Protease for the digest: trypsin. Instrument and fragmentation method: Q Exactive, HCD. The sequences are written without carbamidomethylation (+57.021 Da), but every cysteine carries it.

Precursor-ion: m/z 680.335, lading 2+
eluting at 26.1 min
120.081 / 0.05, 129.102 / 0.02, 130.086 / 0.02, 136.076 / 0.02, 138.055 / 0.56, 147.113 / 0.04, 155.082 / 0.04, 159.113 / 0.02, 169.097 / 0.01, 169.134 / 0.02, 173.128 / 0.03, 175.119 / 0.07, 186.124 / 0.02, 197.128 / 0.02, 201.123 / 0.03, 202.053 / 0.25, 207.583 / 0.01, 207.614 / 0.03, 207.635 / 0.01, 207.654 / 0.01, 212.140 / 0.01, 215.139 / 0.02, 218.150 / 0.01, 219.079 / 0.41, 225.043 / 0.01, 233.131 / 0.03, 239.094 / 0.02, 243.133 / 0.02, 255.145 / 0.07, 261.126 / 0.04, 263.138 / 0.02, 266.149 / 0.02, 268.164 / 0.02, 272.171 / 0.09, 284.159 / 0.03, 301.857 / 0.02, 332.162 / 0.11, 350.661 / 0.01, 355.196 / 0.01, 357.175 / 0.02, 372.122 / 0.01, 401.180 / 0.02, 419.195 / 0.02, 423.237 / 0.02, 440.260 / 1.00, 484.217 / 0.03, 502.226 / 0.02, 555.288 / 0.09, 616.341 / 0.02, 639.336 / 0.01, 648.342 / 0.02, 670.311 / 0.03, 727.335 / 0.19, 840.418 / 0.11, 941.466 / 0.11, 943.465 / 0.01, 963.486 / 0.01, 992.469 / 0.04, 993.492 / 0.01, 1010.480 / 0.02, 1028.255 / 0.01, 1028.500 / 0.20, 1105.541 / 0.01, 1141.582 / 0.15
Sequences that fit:
1. AM(+15.99)LSTLGDDPAPR: 0.99
Calculated mass: 1358.6500 Da | Explained intensity: 68% | Bond coverage: 10 of 12 | Observed mass: 1358.655 Da | Order not fixed by the main ion series: A1-M2, P10-A11
Fragment ions:
  440.260 y4
  219.079 b2
  1028.500 y10
  727.335 y7
  1141.582 y11
  941.466 y9
  332.162 b3
  840.418 y8
  555.288 y5
  272.171 y2
  255.145 y2-NH3
  175.119 y1
  155.082 b2-CH4SO
  261.126 internal-M(+15.99)L
  233.131 internal-M(+15.99)L-CO
  201.123 internal-LS
  173.128 internal-LS-CO
  670.311 y6
  268.164 b3-CH4SO
  401.180 b4-H2O
  197.128 internal-TL-H2O
  502.226 b5-H2O
  215.139 internal-TL
  419.195 b4
  1010.480 y10-H2O
  423.237 y4-NH3
  266.149 internal-PAP
  169.097 internal-PA
  355.196 b4-CH4SO